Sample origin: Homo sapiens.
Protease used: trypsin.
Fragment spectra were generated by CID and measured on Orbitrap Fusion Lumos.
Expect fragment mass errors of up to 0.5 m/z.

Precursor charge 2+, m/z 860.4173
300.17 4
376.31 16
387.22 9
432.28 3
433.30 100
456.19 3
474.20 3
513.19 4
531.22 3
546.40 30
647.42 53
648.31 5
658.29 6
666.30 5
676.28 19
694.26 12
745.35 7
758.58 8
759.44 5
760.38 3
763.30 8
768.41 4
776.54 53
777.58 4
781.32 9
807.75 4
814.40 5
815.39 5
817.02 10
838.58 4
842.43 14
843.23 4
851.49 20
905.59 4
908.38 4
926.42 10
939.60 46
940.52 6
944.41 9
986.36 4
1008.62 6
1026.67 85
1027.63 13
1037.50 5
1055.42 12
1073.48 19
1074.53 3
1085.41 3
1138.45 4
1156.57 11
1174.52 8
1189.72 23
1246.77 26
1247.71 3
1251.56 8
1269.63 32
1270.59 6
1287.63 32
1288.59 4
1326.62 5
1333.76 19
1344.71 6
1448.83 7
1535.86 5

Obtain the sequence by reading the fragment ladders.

The uncharged mass of the precursor at m/z 860.4173 (2+) is 1718.820 Da.

From the C-terminus, the y series, with water plus one proton (19.018) as its origin:
y1 376.31: +357.29 = K(+229.16)
y2 433.30: +56.99 = G
y3 546.40: +113.10 = L/I
y4 647.42: +101.02 = T
y5 776.54: +129.12 = E
y6 939.60: +163.06 = Y
y7 1026.67: +87.07 = S
y8 1189.72: +163.05 = Y
y9 1246.77: +57.05 = G
y10 1333.76: +86.99 = S
y11 1448.83: +115.07 = D
y12 1535.86: +87.03 = S
Interval from the last y ion to the full peptide (MH+): 183.97 = possibly A + L/I, or P + S (order not shown)

The b ladder begins at 1.007 (a proton) and is read from the N-terminus:
b? 387.22: +386.21 = an unread stretch
b? 474.20: +86.98 = S
b? 531.22: +57.02 = G
b? 694.26: +163.04 = Y
b? 781.32: +87.06 = S
b? 944.41: +163.09 = Y
b? 1073.48: +129.07 = E
b? 1174.52: +101.04 = T
b? 1287.63: +113.11 = L/I
b? 1344.71: +57.08 = G
Delta (MH+ - H2O - last b): 357.11 = K(+229.16)

Sequence with mass gaps: [183.97]SDSGYSYETLGK(tmt). L is written for L/I.

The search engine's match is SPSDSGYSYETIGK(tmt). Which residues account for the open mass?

SP weighs 184.085, for the gap of 183.97.
Whole peptide: calculated 1718.820 Da, measured 1718.820.

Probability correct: 0.99
Marked peaks:
ion	m/z
y1	376.31
b4	387.22
y2	433.30
b5-H2O	456.19
b5	474.20
b6-H2O	513.19
b6	531.22
y3	546.40
y4	647.42
y4 isotope	648.31
a7	666.30
b7-H2O	676.28
b7	694.26
y5-H2O	758.58
b8-H2O	763.30
y12++	768.41
y5	776.54
y5 isotope	777.58
b8	781.32
y13++	817.02
precursor-H2O++	851.49
b9-H2O	926.42
y6	939.60
y6 isotope	940.52
b9	944.41
y7-H2O	1008.62
y7	1026.67
y7 isotope	1027.63
b10-H2O	1055.42
b10	1073.48
b10 isotope	1074.53
b11-H2O	1156.57
b11	1174.52
y8	1189.72
y9	1246.77
y9 isotope	1247.71
b12-H2O	1269.63
b12	1287.63
b12 isotope	1288.59
b13-H2O	1326.62
y10	1333.76
b13	1344.71
y11	1448.83
y12	1535.86